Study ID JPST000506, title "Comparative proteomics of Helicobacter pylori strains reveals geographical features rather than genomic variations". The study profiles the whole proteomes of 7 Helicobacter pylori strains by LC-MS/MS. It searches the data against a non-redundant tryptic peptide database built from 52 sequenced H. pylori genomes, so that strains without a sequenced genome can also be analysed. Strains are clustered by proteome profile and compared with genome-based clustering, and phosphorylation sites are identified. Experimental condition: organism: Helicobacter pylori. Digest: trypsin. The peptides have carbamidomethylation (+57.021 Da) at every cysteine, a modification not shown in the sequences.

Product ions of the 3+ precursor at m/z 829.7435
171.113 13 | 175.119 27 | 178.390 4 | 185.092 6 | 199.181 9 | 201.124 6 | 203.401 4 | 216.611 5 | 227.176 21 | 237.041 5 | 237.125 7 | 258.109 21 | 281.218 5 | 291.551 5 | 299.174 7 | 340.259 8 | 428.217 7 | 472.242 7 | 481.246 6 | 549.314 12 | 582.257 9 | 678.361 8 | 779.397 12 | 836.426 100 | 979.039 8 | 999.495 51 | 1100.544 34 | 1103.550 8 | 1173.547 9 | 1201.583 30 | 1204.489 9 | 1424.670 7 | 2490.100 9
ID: GLQENQVFAADLTTYGTENFLR
Match probability: 99%
Molecular formula: C110H167N29O37; Calculated monoisotopic mass: 2486.2078 Da; Bond coverage: 12 of 21; Observed mass: 2486.209 Da; Residues the ladder does not order: G1-L2, N5-D11, N19-L21
Fragment matches: y1 (175.119) | y4 (549.314) | y5 (678.361) | y6 (779.397) | y7 (836.426) | y8 (999.495) | y9 (1100.544) | y10 (1201.583) | b2 (171.113) | b3 (299.174) | b4 (428.217) | b11 (1173.547) | internal-QE (258.109)